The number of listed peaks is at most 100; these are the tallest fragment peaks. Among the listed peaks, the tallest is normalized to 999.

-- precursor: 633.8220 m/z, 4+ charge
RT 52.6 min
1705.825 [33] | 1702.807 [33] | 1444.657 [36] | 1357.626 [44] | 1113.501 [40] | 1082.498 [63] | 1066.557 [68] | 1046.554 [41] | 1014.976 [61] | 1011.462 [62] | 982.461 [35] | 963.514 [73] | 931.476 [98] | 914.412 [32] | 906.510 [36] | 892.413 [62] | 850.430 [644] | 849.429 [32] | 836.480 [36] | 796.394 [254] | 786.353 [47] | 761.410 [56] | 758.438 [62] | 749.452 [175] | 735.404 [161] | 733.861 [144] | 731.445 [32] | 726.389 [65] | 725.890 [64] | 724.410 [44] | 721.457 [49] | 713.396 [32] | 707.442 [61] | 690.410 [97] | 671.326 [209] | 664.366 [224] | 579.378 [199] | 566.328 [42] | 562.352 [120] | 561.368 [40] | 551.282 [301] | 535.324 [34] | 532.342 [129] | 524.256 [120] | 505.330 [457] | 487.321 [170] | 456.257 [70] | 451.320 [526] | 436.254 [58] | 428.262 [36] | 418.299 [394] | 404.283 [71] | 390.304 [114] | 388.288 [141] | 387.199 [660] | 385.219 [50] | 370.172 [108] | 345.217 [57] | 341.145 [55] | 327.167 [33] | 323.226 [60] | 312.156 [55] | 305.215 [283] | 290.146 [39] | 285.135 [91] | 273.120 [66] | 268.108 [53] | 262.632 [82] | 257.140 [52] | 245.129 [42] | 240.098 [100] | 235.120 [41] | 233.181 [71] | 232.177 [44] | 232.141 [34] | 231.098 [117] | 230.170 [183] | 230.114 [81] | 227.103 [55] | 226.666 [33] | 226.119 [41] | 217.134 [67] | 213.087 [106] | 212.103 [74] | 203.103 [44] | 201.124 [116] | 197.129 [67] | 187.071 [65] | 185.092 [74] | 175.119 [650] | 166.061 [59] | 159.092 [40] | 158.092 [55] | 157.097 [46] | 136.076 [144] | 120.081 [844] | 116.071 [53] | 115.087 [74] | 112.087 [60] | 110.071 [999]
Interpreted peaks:
- immonium H, 110.07
- immonium F, 120.08
- y3, 387.20
- y1, 175.12
- b2, 505.33
- b1, 418.30
- intact tag, 305.22
- y5, 671.33
- b4, 749.45
- b2-H2O, 487.32
- y12++, 733.86
- y4, 524.26
- a1, 390.30
- y3-NH3, 370.17
- internal-PD, 213.09
- b14++, 931.48
- internal-FH, 285.14
- y4++, 262.63
- internal-SP, 185.09
- internal-ADIR, 456.26
- b7, 1066.56
- internal-PF-CO, 217.13
- y2-NH3, 273.12
- b10++ iso1, 726.39
- internal-AD, 187.07
- b10++, 725.89
- y9, 1082.50
- y15++, 892.41
- y8, 1011.46
- immonium R-NH3, 112.09
- b11++, 761.41
- internal-PQD, 341.15
- y1-NH3, 158.09
- internal-FH-CO, 257.14
- internal-DIR, 385.22
- a4, 721.46
- y6, 786.35
- internal-SP-CO, 157.10
- internal-PF, 245.13
- internal-HP, 235.12
- internal-PQ, 226.12
- y2, 290.15
- y7, 914.41
- b4-H2O, 731.45
Candidate: (tmtpro)-LSPFMADIRDAPQDFHPDR
Confidence in the match: almost certain, 99%
PTMs: a TMTpro tag on the N-terminus
Calculated monoisotopic mass: 2531.2552 Da
Mass error: +1.5 ppm
Explained intensity: 57%
Backbone bonds with an ion: 13 of 18
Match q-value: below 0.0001
Protein match: Filamin-A (FLNA, P21333)

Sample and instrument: Taxon: Homo sapiens. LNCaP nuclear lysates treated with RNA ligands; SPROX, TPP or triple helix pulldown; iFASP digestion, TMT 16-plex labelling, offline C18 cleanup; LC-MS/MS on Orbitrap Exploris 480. Conditions of this sample: strain: LNCaP; material: nuclear lysate. Enzyme: trypsin. The instrument was Orbitrap Exploris 480, and the fragmentation method was HCD.